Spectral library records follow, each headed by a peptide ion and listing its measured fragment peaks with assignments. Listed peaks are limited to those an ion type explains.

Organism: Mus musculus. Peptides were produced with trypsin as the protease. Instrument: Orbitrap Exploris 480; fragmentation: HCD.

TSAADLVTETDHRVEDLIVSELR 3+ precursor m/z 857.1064
110.071;11 [imm. H]
143.081;9 [int. AA]
161.092;17 [a2+]
171.076;29 [b2-H2O+]
175.119;24 [y1+]
189.087;17 [b2+]
201.123;12 [int. VT]
242.113;38 [b3-H2O+]
258.108;24 [int. AAD]
260.125;15 [b3+]
288.203;23 [y2+]
428.176;12 [b5-H2O+]
446.188;18 [b5+]
541.260;10 [b6-H2O+]
559.270;9 [b6+]
733.409;99 [y12++]
829.518;26 [y7+]
841.446;18 [y14++]
905.967;17 [y15++]
947.486;9 [y16-H2O++]
956.492;100 [y16++]
997.515;11 [y17-NH3++]
1006.026;71 [y17++]
1062.573;39 [y18++]
1111.567;11 [y19-NH3++]
1120.086;45 [y19++]
1155.604;31 [y20++]
1191.122;21 [y21++]
1379.645;10 [b13-H2O+]
Conf.: 0.99

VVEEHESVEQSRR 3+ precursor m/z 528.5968
110.071;43 [imm. H]
112.087;5 [imm. R-NH3]
171.149;55 [a2+]
175.119;23 [y1+]
199.144;17 [b2+]
201.125;4 [int. VE-CO]
229.117;6 [int. VE]
239.114;4 [int. EH-CO]
249.099;5 [int. EH-H2O]
267.109;10 [int. EH]
273.661;4 [y4++]
328.188;3 [b3+]
396.150;7 [int. EEH]
431.232;11 [y7++]
462.556;4 [y11+++]
486.748;4 [y8-H2O++]
495.573;13 [y12+++]
495.754;20 [y8++]
546.314;5 [y4+]
555.768;12 [y9-NH3++]
564.280;40 [y9++]
619.794;8 [y10-H2O++]
620.293;11 [y10-NH3++]
628.801;32 [y10++]
684.317;23 [y11-H2O++]
684.815;23 [y11-NH3++]
693.323;100 [y11++]
734.344;6 [y12-NH3++]
742.858;39 [y12++]
756.414;4 [y6-H2O+]
844.425;8 [y7-NH3+]
861.467;4 [y7+]
973.459;6 [y8-NH3+]
Conf.: 0.99

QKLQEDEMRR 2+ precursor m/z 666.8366
112.087;5 [imm. R-NH3]
175.119;29 [y1+]
239.150;15 [b2-H2O+]
240.134;14 [b2-NH3+]
353.217;5 [b3-NH3+]
370.244;5 [b3+]
462.264;4 [y3+]
538.761;6 [y8++]
574.276;5 [y4-NH3+]
579.783;5 [b9++]
591.304;10 [y4+]
657.832;46 [precursor-H2O++]
658.326;100 [precursor-NH3++]
689.304;6 [y5-NH3+]
706.335;4 [y5+]
725.344;4 [b6-NH3+]
818.352;7 [y6-NH3+]
946.414;7 [y7-NH3+]
963.434;6 [y7+]
1059.501;10 [y8-NH3+]
1076.519;6 [y8+]
1158.561;7 [b9+]
Conf.: 0.99